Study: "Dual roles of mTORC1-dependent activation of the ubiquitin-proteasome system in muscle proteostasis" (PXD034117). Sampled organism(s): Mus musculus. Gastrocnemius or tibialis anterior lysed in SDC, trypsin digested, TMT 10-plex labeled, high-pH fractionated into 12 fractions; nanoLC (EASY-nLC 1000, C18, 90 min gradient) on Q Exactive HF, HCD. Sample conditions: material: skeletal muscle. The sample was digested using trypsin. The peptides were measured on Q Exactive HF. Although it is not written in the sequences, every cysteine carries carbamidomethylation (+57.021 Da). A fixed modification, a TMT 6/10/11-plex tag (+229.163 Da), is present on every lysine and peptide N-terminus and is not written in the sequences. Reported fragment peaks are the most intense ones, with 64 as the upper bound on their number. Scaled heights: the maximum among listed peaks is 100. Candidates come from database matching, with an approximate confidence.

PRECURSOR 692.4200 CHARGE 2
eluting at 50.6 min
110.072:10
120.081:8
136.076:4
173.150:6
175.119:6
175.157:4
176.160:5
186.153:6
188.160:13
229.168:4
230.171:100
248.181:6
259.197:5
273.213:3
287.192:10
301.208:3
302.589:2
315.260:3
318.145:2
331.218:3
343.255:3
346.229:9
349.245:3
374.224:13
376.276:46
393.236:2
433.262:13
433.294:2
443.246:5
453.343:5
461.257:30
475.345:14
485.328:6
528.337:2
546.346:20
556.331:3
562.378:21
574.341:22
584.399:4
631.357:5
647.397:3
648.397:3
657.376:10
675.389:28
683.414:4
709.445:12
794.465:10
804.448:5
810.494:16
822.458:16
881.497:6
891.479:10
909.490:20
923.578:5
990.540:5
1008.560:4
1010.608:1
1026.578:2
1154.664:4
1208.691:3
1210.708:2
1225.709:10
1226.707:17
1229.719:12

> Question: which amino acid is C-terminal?
Lysine, i.e. K.

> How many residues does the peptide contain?
9 residues in total.

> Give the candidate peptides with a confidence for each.
GSSITFSVK
Estimated probability: 0.99

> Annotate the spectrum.
376.276: y1, 475.345: y2, 562.378: y3, 709.445: y4, 810.494: y5, 923.578: y6, 1010.608: y7, 287.192: b1, 374.224: b2, 461.257: b3, 574.341: b4, 675.389: b5, 822.458: b6, 909.490: b7, 1008.560: b8, 443.246: b3-H2O, 556.331: b4-H2O, 657.376: b5-H2O, 804.448: b6-H2O, 891.479: b7-H2O, 990.540: b8-H2O, 259.197: a1, 346.229: a2, 433.262: a3, 546.346: a4, 647.397: a5, 794.465: a6, 881.497: a7, 683.414: precursor-H2O++, 120.081: imm. F, 230.171: cleaved tag

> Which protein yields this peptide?
Obscurin (Obscn, A2AAJ9), residues 6334 to 6342.